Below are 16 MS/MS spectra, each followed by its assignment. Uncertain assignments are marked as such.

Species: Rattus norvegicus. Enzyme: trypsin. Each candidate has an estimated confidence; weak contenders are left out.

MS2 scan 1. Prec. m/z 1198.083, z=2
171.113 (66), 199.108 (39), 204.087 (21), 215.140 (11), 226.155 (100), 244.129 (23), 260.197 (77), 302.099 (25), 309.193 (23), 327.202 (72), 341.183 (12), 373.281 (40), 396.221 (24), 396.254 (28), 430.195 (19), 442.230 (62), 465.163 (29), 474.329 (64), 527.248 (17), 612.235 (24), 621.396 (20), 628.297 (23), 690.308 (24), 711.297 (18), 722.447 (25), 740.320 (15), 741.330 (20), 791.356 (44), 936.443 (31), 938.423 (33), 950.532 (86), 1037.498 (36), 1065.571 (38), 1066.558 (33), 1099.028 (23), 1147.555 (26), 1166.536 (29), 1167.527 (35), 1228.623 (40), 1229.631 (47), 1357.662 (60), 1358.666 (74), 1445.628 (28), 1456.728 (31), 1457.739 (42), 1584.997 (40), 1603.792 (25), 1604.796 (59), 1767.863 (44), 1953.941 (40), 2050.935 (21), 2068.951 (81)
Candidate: TPKDGEYFVEYDGGNTFTILK with an M+1 precursor
Probability: 0.99
PTMs: none; Formula: C110H160N24O36; Measured neutral mass: 2394.151 Da (M+1 peak)
Peaks accounted for: y2 +LK (260.197), y3 +I (373.281), y4 +T (474.329), y5 +F (621.396), y6 +T (722.447), y9 +GGN (950.532), y11 +YD (1228.623), y12 +E (1357.662), y13 +V (1456.728), y14 +F (1603.792), b2 +TP (199.108), b3 +K (327.202), b4 +D (442.230), b6 +GE (628.297), b7 +Y (791.356), b8 +F (938.423), b9 +V (1037.498), b10 +E (1166.536), y18-NH3 (2050.935), b3-H2O (309.193), a2 (171.113), TI internal (215.140), PK internal (226.155), KD internal (244.129), DGE internal (302.099), PKD internal (341.183), KDGE internal (430.195), DGEY internal (465.163), PKDGE internal (527.248), PKDGEY internal (690.308), y11 M+1 (1229.631), y12 M+1 (1358.666), y13 M+1 (1457.739), y14 M+1 (1604.796)

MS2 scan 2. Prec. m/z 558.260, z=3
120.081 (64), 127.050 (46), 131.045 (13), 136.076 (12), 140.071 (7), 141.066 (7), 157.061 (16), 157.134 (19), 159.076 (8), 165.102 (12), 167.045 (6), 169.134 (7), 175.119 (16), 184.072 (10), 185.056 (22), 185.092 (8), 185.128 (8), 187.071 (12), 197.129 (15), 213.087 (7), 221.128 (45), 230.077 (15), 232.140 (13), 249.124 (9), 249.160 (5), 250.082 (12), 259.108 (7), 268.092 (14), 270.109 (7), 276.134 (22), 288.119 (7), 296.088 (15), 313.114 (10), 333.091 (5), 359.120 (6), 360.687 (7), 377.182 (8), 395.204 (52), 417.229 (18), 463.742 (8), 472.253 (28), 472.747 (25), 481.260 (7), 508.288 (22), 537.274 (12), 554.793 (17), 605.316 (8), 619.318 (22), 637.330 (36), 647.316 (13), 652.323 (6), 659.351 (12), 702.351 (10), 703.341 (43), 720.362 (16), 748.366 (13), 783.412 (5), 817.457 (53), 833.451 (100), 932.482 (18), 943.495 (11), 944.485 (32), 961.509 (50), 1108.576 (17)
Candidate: none found
Measured neutral mass: 1671.758 Da

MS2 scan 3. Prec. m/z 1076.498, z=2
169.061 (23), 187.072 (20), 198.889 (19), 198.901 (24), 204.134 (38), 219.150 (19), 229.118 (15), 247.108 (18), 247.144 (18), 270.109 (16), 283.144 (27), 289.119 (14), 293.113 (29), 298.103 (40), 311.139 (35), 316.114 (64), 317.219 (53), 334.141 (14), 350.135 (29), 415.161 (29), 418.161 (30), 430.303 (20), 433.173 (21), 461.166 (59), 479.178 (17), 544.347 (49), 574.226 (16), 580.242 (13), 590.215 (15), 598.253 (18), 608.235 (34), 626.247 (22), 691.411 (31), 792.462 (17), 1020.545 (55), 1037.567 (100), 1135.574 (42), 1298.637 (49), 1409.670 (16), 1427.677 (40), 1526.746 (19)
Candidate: unassigned
Measured neutral mass: 2150.981 Da

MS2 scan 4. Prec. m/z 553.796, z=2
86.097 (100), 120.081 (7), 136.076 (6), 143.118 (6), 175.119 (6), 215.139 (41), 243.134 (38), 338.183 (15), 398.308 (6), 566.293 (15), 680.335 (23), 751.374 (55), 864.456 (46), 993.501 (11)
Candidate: LEIANVQ[Deamidated]YR
Probability: 0.95
PTMs: deamidation on Q7; Formula: C49H79N13O16; Measured neutral mass: 1105.577 Da
Peaks accounted for: y1 +R (175.119), y2 +Y (338.183), y4 +VQ[Deamidated] (566.293), y5 +N (680.335), y6 +A (751.374), y7 +I (864.456), y8 +E (993.501), b2 +LE (243.134), a2 (215.139), imm(L/I) (86.097), imm(Y) (136.076)

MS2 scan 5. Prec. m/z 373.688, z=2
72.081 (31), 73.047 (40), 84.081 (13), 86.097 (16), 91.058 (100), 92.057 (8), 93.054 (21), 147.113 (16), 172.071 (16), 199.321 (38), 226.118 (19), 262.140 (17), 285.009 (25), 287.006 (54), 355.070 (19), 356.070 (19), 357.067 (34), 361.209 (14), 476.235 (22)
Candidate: GNVDVDK
Probability: 0.99
PTMs: none; Formula: C30H51N9O13; Measured neutral mass: 745.361 Da
Peaks accounted for: y1 +K (147.113), y2 +D (262.140), y3 +V (361.209), y4 +D (476.235), b2 +GN (172.071), imm(V) (72.081), imm(K-NH3) (84.081)

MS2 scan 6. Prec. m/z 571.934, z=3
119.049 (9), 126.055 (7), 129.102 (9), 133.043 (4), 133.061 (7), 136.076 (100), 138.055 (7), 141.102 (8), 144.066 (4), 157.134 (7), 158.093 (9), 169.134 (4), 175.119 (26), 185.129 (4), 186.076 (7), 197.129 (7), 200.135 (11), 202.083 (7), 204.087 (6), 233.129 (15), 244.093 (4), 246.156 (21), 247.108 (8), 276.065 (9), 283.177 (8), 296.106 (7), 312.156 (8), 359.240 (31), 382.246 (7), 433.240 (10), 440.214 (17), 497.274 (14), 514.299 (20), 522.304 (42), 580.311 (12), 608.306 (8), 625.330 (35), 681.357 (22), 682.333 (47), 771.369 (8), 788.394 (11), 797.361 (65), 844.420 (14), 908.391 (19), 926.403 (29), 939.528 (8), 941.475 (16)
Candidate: [Carbamidomethyl]-KPVDQYEDC[Carbamidomethyl]YLAR
Probability: 0.65
Measured neutral mass: 1712.780 Da
Peaks accounted for: y1 +R (175.119), y2 +A (246.156), y3 +L (359.240), y4 +Y (522.304), y5 +C[Carbamidomethyl] (682.333), y6 +D (797.361), y7 +E (926.403), b2 +[Carbamidomethyl]-KP (283.177), b3 +V (382.246), b4 +D (497.274), b5 +Q (625.330), b6 +Y (788.394), y1-NH3 (158.093), y7-H2O (908.391), b5-NH3 (608.306), b6-NH3 (771.369), LA-CO internal (157.134), PV-CO internal (169.134), LA internal (185.129), PV internal (197.129), DQ internal (244.093), DC[Carbamidomethyl] internal (276.065), PVD internal (312.156), PVDQ internal (440.214), imm(C(cam)) (133.043), imm(Y) (136.076)

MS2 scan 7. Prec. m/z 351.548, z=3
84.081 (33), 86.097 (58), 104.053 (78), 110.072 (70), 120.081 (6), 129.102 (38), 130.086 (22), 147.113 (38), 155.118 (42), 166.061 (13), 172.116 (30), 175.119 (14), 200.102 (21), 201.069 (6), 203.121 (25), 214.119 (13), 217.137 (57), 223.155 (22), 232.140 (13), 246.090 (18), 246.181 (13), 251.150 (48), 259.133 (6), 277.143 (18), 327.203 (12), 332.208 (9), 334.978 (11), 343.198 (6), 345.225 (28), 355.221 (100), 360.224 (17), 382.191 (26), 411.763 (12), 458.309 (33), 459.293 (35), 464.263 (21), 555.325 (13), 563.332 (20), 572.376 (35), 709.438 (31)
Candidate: VMIHLVNVK
Probability: 0.99
PTMs: none; Formula: C48H85N13O11S; Measured neutral mass: 1051.622 Da
Peaks accounted for: y1 +K (147.113), y2 +V (246.181), y3 +N (360.224), y4 +V (459.293), y5 +L (572.376), y6 +H (709.438), y6(2+) (355.221), y7(2+) +I (411.763), y1-H2O (129.102), y1-NH3 (130.086), y3-NH3 (343.198), a2 (203.121), VN internal (214.119), IH-CO internal (223.155), IH internal (251.150), LVN internal (327.203), MIH internal (382.191), HLVN internal (464.263), imm(K-NH3) (84.081), imm(L/I) (86.097), imm(M) (104.053), imm(H) (110.072)

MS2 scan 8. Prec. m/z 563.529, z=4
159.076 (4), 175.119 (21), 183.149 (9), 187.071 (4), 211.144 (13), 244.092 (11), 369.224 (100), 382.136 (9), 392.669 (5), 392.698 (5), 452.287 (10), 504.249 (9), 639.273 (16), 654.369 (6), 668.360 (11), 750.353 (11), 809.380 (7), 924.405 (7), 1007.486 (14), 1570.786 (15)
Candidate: PIIQSEYGADAVSGLHEDPPR
Probability: 0.90
PTMs: none; Formula: C98H151N27O34; Measured neutral mass: 2250.087 Da
Peaks accounted for: y1 +R (175.119), y3 +PP (369.224), y6 +HED (750.353), y9 +SGL (1007.486), y9(2+) (504.249), b2 +PI (211.144), b4 +IQ (452.287), b6 +SE (668.360), a2 (183.149), AD-CO internal (159.076), AD internal (187.071), GAD internal (244.092), HED internal (382.136)

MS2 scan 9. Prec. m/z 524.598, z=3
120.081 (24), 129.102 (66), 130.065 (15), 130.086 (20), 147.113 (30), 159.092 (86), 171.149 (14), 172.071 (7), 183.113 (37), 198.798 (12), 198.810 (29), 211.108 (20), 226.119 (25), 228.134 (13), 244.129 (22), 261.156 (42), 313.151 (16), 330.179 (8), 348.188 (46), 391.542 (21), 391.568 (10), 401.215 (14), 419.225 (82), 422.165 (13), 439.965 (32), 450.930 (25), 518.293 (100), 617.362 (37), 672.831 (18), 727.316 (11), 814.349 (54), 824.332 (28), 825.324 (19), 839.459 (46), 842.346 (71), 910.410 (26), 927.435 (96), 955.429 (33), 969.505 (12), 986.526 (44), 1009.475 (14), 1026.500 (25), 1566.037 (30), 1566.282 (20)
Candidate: LNGDWFSIVVASNK with a sodium ion in place of a proton (+21.982 Da); the site is not settled
Probability: 0.90
Measured neutral mass: 1570.772 Da
Peaks accounted for: y1 +K (147.113), y2 +N (261.156), y3 +S (348.188), y4 +A (419.225), y5 +V (518.293), y6 +V (617.362), y12(2+) (672.831), b2 +LN (228.134), b4 +GD[Cation:Na] (422.165), b7 +WFS (842.346), b8 +I (955.429), y1-H2O (129.102), y1-NH3 (130.086), y2-NH3 (244.129), y3-H2O (330.179), y4-H2O (401.215), b2-NH3 (211.108), b7-H2O (824.332), b7-NH3 (825.324), a7 (814.349), a8 (927.435), NG internal (172.071), imm(F) (120.081), imm(W) (159.092)

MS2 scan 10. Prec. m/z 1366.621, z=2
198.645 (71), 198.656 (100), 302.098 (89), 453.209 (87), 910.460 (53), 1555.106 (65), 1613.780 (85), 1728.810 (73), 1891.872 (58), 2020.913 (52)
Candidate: DGEYFVEYDGGNTFNILKTDYDR with an M+1 precursor
Probability: 0.90
PTMs: none; Formula: C122H171N29O43; Measured neutral mass: 2731.227 Da (M+1 peak)
Peaks accounted for: y3 +YDR (453.209), y7 (910.460), y14 (1613.780), y15 +D (1728.810), y16 +Y (1891.872), y17 +E (2020.913), b3 +DGE (302.098)

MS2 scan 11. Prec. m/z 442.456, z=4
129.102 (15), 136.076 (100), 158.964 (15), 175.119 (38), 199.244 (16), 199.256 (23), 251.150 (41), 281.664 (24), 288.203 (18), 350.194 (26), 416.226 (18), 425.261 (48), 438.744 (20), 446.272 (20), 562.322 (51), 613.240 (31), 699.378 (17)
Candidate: IHSC[Carbamidomethyl]DYDGGSIHHIR
Probability: 0.99
PTMs: carbamidomethylation on C4; Formula: C74H111N25O24S; Measured neutral mass: 1765.795 Da
Peaks accounted for: y1 +R (175.119), y2 +I (288.203), y3 +H (425.261), y4 +H (562.322), y4(2+) (281.664), y8(2+) (438.744), b2 +IH (251.150), b5 +SC[Carbamidomethyl]D (613.240), imm(Y) (136.076)

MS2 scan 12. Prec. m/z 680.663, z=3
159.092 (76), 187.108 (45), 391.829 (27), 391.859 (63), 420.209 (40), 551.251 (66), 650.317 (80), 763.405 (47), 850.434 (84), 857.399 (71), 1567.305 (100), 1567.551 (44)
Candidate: DVDKLNGDWFSIVMASDK
Probability: 0.90
PTMs: none; Formula: C90H138N22O30S; Measured neutral mass: 2038.967 Da
Peaks accounted for: y4 (420.209), y5 +M (551.251), y6 +V (650.317), y7 +I (763.405), y8 +S (850.434), b8 (857.399), a2 (187.108), imm(W) (159.092)

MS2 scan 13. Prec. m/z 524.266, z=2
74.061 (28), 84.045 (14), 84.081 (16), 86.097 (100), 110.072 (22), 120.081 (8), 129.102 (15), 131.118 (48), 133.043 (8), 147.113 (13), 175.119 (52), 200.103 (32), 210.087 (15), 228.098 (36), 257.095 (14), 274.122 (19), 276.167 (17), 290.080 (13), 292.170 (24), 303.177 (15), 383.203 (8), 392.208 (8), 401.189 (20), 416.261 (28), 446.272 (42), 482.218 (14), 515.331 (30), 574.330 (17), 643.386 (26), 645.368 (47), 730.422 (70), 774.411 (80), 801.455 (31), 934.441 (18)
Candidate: LC[Carbamidomethyl]EAQGITR
Probability: 0.75
Measured neutral mass: 1046.517 Da
Peaks accounted for: y1 +R (175.119), y2 +T (276.167), y4 +GI (446.272), y5 +Q (574.330), y6 +A (645.368), y7 +E (774.411), y8 +C[Carbamidomethyl] (934.441), b2 +LC[Carbamidomethyl] (274.122), AQ internal (200.103), C[Carbamidomethyl]E internal (290.080), imm(T) (74.061), imm(E-H2O) (84.045), imm(L/I) (86.097), imm(C(cam)) (133.043)

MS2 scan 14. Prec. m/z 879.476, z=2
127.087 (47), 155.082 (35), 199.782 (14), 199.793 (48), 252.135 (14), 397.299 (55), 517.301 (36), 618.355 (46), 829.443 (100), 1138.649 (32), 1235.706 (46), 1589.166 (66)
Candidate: GPPSPSPPLVPTNPSVSK
Probability: 0.90
PTMs: none; Formula: C79H128N20O25; Measured neutral mass: 1756.937 Da
Peaks accounted for: y5 (517.301), y8 +PTN (829.443), y11 +PLV (1138.649), y12 +P (1235.706), y12(2+) (618.355), b2 +GP (155.082), b3 +P (252.135), a2 (127.087)

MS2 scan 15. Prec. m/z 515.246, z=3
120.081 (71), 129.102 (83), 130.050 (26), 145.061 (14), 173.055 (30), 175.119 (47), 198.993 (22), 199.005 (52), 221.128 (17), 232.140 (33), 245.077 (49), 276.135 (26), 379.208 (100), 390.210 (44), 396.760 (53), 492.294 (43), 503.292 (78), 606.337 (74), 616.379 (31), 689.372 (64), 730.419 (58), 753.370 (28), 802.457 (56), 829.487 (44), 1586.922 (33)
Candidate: DGETFQLM[Oxidation]NLFGR
Probability: 0.99
PTMs: oxidation on M8; Formula: C67H102N18O22S; Measured neutral mass: 1542.716 Da
Peaks accounted for: y1 +R (175.119), y2 +G (232.140), y3 +F (379.208), y4 +L (492.294), y5 +N (606.337), y6 +M[Oxidation] (753.370), b2 +DG (173.055), y6-CH4SO (689.372), y7-CH4SO (802.457), a2 (145.061), imm(F) (120.081)

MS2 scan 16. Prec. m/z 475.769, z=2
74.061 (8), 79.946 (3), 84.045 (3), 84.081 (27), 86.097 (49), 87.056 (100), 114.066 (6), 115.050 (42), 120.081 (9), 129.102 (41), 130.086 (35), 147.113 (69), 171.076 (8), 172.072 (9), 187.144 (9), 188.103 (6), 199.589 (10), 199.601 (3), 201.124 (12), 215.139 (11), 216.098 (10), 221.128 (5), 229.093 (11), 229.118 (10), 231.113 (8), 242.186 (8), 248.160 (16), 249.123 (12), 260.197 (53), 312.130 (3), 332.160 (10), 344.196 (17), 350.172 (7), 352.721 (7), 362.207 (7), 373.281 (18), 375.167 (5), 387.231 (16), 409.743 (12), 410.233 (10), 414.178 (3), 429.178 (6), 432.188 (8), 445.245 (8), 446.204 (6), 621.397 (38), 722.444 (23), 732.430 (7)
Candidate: GGNTFTILK
Probability: 0.99
PTMs: none; Formula: C43H71N11O13; Measured neutral mass: 949.523 Da
Peaks accounted for: y1 +K (147.113), y2 +L (260.197), y3 +I (373.281), y5 +FT (621.397), y6 +T (722.444), b2 +GG (115.050), b3 +N (229.093), y1-H2O (129.102), y1-NH3 (130.086), y2-H2O (242.186), y6-H2O(2+) (352.721), y7-H2O(2+) (409.743), y7-NH3(2+) (410.233), b4-H2O (312.130), a2 (87.056), GN internal (172.072), TI-CO internal (187.144), NT-CO internal (188.103), TI internal (215.139), NT internal (216.098), TF-CO internal (221.128), TF-H2O internal (231.113), TF internal (249.123), TFT-H2O internal (332.160), FTI-H2O internal (344.196), TFT internal (350.172), FTI internal (362.207), imm(T) (74.061), imm(K-NH3) (84.081), imm(L/I) (86.097), imm(F) (120.081)